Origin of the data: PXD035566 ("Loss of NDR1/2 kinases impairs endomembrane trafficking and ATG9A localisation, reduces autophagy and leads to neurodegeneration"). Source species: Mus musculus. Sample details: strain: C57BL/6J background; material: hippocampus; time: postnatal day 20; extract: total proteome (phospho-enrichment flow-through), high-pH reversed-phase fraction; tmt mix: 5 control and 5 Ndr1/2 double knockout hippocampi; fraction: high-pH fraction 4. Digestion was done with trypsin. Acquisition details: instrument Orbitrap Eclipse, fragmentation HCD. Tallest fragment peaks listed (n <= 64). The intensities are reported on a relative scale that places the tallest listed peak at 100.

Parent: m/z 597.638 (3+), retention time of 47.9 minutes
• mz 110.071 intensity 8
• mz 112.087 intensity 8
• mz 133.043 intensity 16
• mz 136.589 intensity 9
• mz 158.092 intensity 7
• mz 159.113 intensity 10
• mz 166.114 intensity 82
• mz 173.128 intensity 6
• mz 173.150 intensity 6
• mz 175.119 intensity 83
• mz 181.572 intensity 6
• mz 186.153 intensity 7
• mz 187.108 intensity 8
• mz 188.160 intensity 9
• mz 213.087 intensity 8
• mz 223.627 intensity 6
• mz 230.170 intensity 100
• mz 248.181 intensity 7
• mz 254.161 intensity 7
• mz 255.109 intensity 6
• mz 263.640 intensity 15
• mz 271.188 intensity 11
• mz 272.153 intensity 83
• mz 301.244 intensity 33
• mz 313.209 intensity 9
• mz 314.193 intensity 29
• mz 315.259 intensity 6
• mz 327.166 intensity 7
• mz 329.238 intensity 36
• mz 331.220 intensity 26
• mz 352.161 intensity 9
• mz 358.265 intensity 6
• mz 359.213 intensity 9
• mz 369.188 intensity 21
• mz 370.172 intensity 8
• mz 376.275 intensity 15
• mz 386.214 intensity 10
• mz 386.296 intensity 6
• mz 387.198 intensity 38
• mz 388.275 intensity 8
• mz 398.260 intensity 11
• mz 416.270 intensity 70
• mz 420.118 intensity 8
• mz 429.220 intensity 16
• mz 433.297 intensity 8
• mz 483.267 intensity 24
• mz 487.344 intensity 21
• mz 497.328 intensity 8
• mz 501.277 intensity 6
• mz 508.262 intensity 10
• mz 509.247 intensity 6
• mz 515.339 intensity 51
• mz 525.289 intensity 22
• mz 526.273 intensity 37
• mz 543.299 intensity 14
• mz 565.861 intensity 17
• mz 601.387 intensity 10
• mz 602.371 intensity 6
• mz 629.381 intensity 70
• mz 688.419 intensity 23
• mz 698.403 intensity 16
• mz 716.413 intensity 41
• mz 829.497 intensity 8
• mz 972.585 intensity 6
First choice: [TMT6plex]-VSVNSLC[Carbamidomethyl]SGDPDRR [near certain]
Molecular formula: C69[13C]4H124N23[15N]O26S | Intensity explained: 79% | Cleavages seen: 10 of 13 | Protein's organism: Mus musculus
Matched peaks: imm. R-NH3 at 112.09, imm. C(cam) at 133.04, y1-NH3 at 158.09, internal SV-CO at 159.11, y2++ at 166.11, y1 at 175.12, internal SV at 187.11, internal DP at 213.09, y3++ at 223.63, tag ion at 230.17, y4-NH3++ at 263.64, y4++ at 272.15, a1 at 301.24, y2-H2O at 313.21, y2-NH3 at 314.19, b1 at 329.24, y2 at 331.22, internal PDR at 369.19, a2 at 388.28, b2-H2O at 398.26, b2 at 416.27, internal C[Carbamidomethyl]SGD at 420.12, y3-NH3 at 429.22, a3 at 487.34, b3-H2O at 497.33, b3 at 515.34, y4-H2O at 525.29, y4-NH3 at 526.27, y4 at 543.30, a4 at 601.39, b4 at 629.38, a5 at 688.42, b5-H2O at 698.40, b5 at 716.41, b6 at 829.50